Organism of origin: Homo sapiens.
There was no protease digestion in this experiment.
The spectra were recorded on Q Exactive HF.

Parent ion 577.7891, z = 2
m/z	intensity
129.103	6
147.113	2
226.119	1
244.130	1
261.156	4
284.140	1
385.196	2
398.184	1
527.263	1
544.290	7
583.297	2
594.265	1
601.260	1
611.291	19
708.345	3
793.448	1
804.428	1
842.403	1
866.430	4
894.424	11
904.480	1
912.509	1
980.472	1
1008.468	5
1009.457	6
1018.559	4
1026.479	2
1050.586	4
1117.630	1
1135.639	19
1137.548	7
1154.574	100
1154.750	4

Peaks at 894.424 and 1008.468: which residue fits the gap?
They sit 114.044 apart, and that matches asparagine (N) (residue mass 114.043).

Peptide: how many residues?
Length: 9 residues.

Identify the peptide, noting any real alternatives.
- RNNPEPWNK	0.99

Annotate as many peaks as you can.
y1-H2O (129.103) | y1 (147.113) | y2-NH3 (244.130) | y2 (261.156) | b3 (385.196) | int(PWN) (398.184) | y4-NH3 (527.263) | y4 (544.290) | a5 (583.297) | b5-NH3 (594.265) | b5 (611.291) | b6 (708.345) | a7 (866.430) | b7 (894.424) | a8 (980.472) | b8 (1008.468) | prec (1154.574)

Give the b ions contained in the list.
b3, b5, b6, b7 and b8.

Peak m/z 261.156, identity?
The ion y2 accounts for m/z 261.156: the last 2 residues (NK), charge 1+.

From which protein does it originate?
Cytochrome c oxidase subunit NDUFA4 (NDUFA4, O00483), residues 47 to 55.

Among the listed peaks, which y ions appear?
y1, y2 and y4.